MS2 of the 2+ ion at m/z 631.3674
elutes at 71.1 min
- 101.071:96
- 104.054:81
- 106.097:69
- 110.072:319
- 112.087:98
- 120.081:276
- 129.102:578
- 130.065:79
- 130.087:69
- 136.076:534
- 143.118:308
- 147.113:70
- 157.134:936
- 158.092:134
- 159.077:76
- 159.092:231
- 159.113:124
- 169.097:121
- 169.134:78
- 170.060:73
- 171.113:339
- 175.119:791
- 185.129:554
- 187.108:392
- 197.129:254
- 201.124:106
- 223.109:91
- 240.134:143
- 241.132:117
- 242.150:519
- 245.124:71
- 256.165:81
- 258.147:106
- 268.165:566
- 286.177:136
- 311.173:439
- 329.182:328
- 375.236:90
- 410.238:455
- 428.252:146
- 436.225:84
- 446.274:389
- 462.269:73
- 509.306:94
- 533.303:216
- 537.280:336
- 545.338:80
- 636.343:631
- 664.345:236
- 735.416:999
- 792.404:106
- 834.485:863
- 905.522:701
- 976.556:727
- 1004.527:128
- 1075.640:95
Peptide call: VSVAAVVVTFNR - confident
PTMs: none | Molecular formula: C57H96N16O16 | Calculated monoisotopic mass: 1260.7190 Da | Intensity explained: 61% | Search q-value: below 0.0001
Assigned peaks: 112.087 is immonium R-17 | 120.081 is immonium F | 143.118 is int(VA-28) | 158.092 is y(1)-17 | 159.113 is a(2) | 169.097 is b(2)-18 | 171.113 is int(VA) | 175.119 is y(1) | 187.108 is b(2) | 201.124 is int(VT) | 240.134 is int(SVA-18) | 242.150 is int(VAA) | 258.147 is int(SVA) | 268.165 is b(3)-18 | 286.177 is b(3) | 329.182 is int(SVAA) | 410.238 is b(5)-18 | 428.252 is b(5) | 436.225 is y(3) | 509.306 is b(6)-18 | 537.280 is y(4) | 636.343 is y(5) | 735.416 is y(6) | 834.485 is y(7) | 905.522 is y(8) | 976.556 is y(9) | 1075.640 is y(10)

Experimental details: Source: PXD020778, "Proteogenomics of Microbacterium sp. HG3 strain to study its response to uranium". The sample derives from Microbacterium sp. Sample conditions: strain: HG3. The peptides result from digestion with trypsin. What were the spectra measured on? Q Exactive HF.